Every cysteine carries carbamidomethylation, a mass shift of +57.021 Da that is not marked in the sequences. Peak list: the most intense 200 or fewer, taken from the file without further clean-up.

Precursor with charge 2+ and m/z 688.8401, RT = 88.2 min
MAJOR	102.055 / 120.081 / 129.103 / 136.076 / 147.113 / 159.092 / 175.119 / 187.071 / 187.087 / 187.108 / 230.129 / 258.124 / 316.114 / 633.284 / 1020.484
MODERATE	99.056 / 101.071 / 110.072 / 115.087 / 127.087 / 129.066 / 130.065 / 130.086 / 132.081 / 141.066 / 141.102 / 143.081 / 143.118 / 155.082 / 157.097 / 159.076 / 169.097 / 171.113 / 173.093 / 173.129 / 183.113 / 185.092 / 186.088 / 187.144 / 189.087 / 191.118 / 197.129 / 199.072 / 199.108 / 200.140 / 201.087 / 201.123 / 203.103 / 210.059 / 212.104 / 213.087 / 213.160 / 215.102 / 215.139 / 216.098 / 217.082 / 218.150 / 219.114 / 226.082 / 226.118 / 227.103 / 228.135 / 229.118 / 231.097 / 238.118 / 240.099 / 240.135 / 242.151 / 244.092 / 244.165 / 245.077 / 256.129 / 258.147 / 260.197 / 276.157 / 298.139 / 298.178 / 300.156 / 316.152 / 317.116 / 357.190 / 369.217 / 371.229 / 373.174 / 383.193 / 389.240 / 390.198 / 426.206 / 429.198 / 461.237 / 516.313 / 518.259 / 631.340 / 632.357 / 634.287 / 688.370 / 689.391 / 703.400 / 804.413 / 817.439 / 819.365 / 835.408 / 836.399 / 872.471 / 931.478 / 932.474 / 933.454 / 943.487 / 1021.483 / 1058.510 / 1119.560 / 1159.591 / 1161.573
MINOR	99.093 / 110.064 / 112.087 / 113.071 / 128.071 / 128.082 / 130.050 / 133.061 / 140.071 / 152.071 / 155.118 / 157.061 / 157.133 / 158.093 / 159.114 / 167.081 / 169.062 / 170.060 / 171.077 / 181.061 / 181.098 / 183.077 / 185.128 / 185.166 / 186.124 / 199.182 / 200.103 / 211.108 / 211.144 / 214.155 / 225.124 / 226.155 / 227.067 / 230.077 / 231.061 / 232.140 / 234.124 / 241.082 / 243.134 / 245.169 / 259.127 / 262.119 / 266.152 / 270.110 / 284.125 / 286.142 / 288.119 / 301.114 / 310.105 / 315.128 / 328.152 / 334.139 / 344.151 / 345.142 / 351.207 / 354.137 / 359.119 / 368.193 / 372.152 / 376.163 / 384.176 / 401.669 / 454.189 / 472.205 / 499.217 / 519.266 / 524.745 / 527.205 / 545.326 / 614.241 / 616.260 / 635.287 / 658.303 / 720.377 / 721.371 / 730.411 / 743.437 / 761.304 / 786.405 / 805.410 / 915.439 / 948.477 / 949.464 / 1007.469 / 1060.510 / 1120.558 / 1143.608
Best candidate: AWVSEN(+0.98)GSGVELK
ID confidence: high, 95%
Modifications: deamidation on N6 | Monoisotopic mass: 1375.6620 Da | Explained intensity: 25%
What each peak is: 147.11 y1, 260.20 y2, 389.24 y3, 545.33 y5, 632.36 y6, 804.41 y8, 933.45 y9, 1020.48 y10, 1119.56 y11, 258.12 b2, 357.19 b3, 129.10 y1-H2O, 130.09 y1-NH3, 371.23 y3-H2O, 786.41 y8-H2O, 915.44 y9-H2O, 230.13 a2, 286.14 int. GVE, 298.14 int. VSE-H2O, 316.15 int. VSE, 373.17 int. SGVE, 102.06 imm. E, 159.09 imm. W, 259.13 b2 isotope, 805.41 y8 isotope, 1021.48 y10 isotope, 1120.56 y11 isotope

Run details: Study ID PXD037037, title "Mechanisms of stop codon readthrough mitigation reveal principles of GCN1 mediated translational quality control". Organisms in this study: Caenorhabditis elegans and Homo sapiens. enzyme=trypsin. Instrument used: Q Exactive HF. Fragmentation used: HCD.